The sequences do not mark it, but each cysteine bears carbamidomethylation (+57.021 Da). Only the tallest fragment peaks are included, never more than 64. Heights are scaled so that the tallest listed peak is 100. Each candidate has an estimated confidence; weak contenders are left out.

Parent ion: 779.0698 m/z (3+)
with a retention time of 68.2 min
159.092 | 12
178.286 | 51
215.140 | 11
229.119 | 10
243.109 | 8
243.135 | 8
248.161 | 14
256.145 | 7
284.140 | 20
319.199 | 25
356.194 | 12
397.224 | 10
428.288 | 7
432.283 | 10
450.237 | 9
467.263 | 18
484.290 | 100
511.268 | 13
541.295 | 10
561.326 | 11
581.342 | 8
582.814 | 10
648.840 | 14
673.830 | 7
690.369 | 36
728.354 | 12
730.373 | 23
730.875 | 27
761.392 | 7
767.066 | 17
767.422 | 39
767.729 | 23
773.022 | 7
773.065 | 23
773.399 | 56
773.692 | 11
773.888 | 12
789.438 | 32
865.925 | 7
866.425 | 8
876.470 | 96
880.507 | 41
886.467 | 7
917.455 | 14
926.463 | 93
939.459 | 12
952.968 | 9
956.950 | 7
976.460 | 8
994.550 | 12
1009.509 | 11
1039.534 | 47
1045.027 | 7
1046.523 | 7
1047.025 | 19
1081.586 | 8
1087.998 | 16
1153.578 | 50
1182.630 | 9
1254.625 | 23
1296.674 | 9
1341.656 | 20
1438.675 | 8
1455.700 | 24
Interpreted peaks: {"y2": 248.161, "y3": 319.199, "y4": 432.283, "y5": 561.326, "y6": 690.369, "y7": 789.438, "y8": 876.470, "y9": 1039.534, "y10": 1153.578, "y11": 1254.625, "y12": 1341.656, "y13": 1455.700, "y13^2": 728.354, "y16^2": 926.463, "y18^2": 1047.025, "b4": 484.290, "b5": 581.342, "b6": 767.422, "b7": 880.507, "b8": 994.550, "b9": 1081.586, "b9^2": 541.295, "b10": 1182.630, "b11": 1296.674, "b11^2": 648.840, "b12^2": 730.373, "b13^2": 773.888, "y9-H2O^2": 511.268, "y13-NH3": 1438.675, "y16-H2O^2": 917.455, "b4-NH3": 467.263, "b10-H2O^2": 582.814, "precursor-H2O^3": 773.065, "precursor-NH3^3": 773.399, "EI-CO internal": 215.140, "VE internal": 229.119, "NQ internal": 243.109, "EI internal": 243.135, "PW-CO internal": 256.145, "PW internal": 284.140, "NQI internal": 356.194, "IPW internal": 397.224, "imm(W)": 159.092, "b12^2 isotope": 730.875}
Assignment: KNQIPWINSTNYSVEEIATK (0.99)
Modified residues: none
Cleavages seen: 16 of 19
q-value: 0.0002
Taxon: Escherichia coli
Stretches of unproven order: K1-N2, Q3-I4, T19-K20

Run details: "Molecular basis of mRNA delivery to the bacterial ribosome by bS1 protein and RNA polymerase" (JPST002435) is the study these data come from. The sample analysed here came from Escherichia coli. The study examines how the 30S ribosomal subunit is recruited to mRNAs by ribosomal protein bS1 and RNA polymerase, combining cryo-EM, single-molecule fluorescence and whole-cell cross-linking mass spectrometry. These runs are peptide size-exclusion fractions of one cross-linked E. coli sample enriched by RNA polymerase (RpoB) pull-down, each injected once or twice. Sample conditions: fraction: peptide SEC fraction 9. The proteins underwent trypsin digestion. Acquired on Orbitrap Fusion Lumos with HCD.